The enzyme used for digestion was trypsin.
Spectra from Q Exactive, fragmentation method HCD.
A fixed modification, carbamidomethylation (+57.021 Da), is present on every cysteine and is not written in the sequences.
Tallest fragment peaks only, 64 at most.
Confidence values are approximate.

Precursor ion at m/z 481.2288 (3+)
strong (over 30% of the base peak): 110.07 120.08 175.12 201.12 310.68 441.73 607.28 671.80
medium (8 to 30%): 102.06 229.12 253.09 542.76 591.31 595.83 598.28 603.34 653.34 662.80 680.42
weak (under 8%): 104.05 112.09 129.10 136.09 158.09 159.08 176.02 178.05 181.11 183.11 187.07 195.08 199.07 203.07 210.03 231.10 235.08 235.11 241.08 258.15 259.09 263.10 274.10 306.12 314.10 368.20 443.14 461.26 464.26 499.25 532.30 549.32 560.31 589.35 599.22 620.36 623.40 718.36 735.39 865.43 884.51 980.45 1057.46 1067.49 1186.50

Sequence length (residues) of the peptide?
A total of 12 residues.

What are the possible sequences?
VEESDFDAAFRR (99%)

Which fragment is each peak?
- 201.12: a2
- 607.28: y10++
- 310.68: y5++
- 441.73: y7++
- 175.12: y1
- 671.80: y11++
- 120.08: immonium F
- 229.12: b2
- 542.76: y9++
- 102.06: immonium E
- 598.28: y10-H2O++
- 662.80: y11-H2O++
- 603.34: y5-NH3
- 718.36: y6-NH3
- 112.09: immonium R-NH3
- 620.36: y5
- 499.25: y8++
- 532.30: y4-NH3
- 461.26: y3-NH3
- 231.10: EE-CO internal
- 241.08: EE-H2O internal
- 203.07: SD internal
- 235.11: DF-CO internal
- 368.20: y6++
- 259.09: EE internal
- 865.43: y7-NH3
- 263.10: DF internal
- 735.39: y6
- 159.08: DA-CO internal
- 1067.49: y9-NH3
- 187.07: DA internal
- 980.45: y8-NH3
- 158.09: y1-NH3
- 549.32: y4

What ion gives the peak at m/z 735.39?
You are looking at y6 at m/z 735.39, which corresponds to the last 6 residues (DAAFRR), charge 1+.